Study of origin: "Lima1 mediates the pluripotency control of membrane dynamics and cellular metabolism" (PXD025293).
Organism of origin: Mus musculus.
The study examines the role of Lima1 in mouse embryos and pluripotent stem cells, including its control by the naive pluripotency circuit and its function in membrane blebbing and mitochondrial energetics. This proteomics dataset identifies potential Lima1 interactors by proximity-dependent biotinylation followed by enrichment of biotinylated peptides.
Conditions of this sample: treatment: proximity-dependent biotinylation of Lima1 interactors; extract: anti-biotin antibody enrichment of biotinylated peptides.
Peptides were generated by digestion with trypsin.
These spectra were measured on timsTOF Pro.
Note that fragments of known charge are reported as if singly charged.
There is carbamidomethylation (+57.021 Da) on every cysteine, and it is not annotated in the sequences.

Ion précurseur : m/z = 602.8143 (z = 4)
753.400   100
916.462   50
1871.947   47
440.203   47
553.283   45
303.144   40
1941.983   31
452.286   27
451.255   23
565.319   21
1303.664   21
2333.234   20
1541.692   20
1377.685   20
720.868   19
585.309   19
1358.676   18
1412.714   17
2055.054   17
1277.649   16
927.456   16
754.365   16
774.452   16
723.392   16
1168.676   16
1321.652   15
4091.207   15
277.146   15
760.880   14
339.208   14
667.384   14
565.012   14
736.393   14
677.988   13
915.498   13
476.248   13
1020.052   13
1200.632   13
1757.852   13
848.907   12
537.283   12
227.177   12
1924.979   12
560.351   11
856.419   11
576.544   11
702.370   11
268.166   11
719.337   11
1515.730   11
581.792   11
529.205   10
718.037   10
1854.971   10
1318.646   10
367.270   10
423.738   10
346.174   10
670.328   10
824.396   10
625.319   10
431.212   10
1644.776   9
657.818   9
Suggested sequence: AQGPLAILEHFDTVYSILHHF, probability 0.99
Modified residues: none
Monoisotopic mass: 2407.2325 Da
Error: -1.8 ppm
Cleavages seen: 11 of 20
Protein's organism: Mus musculus
Precursor neutral mass: 2407.228 Da
Specificity: one end was not made by the enzyme
Fragment ions:
303.144 y2
440.203 y3
553.283 y4
277.146 y4 2+
753.400 y6
916.462 y7
1515.730 y12
1644.776 y13
1757.852 y14
1941.983 y16
2055.054 y17
718.037 y18 3+
268.166 int(GPL)
529.205 int(EHFD)